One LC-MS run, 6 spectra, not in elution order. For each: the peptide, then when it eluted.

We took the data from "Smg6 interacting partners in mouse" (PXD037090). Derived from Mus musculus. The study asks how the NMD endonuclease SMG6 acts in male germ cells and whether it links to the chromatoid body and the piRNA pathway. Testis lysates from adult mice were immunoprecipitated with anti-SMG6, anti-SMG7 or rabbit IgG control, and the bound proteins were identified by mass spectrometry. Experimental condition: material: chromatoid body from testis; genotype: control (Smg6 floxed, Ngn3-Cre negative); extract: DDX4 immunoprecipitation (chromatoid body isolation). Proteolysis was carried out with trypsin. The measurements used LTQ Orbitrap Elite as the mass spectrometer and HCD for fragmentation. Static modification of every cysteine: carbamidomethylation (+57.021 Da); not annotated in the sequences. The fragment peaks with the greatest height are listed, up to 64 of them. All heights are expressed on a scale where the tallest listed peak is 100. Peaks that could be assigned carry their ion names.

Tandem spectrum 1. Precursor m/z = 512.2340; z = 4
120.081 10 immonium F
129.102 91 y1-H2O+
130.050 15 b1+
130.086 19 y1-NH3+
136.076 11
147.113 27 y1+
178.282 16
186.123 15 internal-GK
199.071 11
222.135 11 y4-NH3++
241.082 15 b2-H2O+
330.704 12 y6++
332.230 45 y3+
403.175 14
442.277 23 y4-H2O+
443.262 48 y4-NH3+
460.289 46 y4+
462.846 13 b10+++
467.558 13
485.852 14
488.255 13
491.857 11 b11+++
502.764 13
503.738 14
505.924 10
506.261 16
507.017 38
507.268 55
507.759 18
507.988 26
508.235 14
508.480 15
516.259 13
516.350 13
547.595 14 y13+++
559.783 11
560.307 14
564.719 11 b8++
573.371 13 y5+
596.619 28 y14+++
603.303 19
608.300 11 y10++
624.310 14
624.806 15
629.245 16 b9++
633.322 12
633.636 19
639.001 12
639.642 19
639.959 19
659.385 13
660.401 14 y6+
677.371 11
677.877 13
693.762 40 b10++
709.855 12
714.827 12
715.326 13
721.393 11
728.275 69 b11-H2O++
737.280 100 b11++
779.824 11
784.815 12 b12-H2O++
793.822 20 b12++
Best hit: (ac)-SEFKCHHCEESLQGKK 99%
tR = 8.9 min

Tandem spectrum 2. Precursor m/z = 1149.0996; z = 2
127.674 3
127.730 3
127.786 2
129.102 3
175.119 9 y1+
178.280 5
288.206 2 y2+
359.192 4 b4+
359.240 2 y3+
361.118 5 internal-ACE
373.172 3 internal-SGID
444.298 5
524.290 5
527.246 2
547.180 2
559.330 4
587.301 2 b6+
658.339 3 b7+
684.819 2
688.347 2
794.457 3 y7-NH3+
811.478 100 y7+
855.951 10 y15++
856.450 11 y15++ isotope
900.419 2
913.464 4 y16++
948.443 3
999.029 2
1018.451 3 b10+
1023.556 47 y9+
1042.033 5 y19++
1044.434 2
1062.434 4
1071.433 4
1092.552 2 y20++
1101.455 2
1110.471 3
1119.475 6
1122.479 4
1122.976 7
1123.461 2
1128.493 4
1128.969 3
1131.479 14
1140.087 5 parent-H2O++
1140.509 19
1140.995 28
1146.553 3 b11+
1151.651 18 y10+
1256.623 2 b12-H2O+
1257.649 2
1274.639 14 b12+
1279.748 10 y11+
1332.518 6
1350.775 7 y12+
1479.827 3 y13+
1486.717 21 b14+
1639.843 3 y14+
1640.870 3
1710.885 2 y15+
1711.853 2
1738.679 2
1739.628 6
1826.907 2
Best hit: LTSGIDACEAKKPDPNQLALR 99%
tR = 14.8 min

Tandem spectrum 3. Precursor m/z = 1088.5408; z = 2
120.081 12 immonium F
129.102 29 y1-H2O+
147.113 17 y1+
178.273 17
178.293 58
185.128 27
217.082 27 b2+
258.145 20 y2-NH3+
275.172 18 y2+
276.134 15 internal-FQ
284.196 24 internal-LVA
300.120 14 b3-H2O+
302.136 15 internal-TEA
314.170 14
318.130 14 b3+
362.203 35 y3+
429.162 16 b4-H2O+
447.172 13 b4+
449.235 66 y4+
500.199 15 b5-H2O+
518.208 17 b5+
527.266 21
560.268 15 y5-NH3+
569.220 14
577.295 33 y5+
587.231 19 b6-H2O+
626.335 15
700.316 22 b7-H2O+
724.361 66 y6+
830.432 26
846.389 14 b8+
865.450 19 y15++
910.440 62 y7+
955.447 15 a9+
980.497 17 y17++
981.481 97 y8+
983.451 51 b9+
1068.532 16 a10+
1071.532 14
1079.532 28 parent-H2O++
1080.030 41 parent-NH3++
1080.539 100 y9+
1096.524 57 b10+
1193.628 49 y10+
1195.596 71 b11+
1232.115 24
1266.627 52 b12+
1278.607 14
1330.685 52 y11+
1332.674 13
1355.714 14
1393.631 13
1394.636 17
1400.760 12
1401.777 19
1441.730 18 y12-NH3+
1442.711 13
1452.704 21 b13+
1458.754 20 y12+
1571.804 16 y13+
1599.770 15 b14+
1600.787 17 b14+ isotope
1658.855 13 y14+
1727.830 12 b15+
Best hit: SETEASLQHLVAWFQSSQK 99%
tR = 29.9 min

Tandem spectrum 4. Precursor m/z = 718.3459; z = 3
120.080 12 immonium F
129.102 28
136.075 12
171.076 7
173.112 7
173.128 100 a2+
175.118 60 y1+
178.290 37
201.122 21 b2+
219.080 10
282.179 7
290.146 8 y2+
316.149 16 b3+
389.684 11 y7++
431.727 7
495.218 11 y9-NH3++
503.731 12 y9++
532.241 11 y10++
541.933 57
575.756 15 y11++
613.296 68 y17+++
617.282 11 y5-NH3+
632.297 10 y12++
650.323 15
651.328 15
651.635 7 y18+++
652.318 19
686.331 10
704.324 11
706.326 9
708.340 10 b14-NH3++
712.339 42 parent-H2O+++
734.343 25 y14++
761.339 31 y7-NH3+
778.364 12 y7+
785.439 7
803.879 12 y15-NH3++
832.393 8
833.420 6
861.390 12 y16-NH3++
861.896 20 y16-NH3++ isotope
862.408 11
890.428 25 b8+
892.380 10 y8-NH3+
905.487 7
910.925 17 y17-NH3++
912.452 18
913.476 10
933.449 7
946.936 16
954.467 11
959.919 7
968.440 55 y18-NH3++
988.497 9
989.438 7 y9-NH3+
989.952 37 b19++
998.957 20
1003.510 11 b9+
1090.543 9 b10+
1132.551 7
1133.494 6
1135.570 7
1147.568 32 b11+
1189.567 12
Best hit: SIDVDRGFLSGPMGSGMRDR 99%
tR = 19.9 min

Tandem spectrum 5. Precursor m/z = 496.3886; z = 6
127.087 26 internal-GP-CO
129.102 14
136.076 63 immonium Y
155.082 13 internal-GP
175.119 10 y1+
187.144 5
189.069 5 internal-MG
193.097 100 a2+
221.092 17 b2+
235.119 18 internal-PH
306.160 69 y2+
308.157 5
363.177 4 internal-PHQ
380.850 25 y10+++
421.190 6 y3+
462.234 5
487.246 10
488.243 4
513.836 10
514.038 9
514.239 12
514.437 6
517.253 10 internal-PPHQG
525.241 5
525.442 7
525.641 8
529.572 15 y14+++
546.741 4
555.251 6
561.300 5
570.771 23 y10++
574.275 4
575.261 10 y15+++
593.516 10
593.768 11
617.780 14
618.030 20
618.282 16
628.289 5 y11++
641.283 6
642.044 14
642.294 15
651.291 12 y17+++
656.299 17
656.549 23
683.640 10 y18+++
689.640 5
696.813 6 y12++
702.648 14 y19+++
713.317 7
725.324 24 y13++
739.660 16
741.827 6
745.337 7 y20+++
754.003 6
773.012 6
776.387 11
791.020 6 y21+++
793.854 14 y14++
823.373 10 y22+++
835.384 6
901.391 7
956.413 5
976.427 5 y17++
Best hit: GYMGPPHQGPPMHHGHDNRGPASHDMR 99%
tR = 8.5 min

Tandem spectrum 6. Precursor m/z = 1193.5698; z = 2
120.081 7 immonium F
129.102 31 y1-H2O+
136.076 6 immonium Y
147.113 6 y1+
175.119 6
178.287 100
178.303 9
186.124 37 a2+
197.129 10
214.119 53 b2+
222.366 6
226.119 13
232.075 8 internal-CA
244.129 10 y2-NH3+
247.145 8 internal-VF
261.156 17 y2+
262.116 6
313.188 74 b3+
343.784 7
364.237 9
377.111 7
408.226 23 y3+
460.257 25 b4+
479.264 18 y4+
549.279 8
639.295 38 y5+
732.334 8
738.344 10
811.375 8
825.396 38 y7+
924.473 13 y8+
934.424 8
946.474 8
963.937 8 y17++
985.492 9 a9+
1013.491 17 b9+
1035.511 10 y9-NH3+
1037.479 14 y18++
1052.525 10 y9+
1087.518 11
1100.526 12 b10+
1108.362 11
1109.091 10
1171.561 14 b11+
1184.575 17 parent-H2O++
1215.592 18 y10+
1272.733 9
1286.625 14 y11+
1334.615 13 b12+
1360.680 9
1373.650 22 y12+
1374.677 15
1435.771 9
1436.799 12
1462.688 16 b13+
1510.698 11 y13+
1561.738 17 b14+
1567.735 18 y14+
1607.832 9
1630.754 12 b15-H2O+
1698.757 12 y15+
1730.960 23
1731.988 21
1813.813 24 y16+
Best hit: NVVFIDMGHSAYQVSVCAFNK 99%
tR = 25.9 min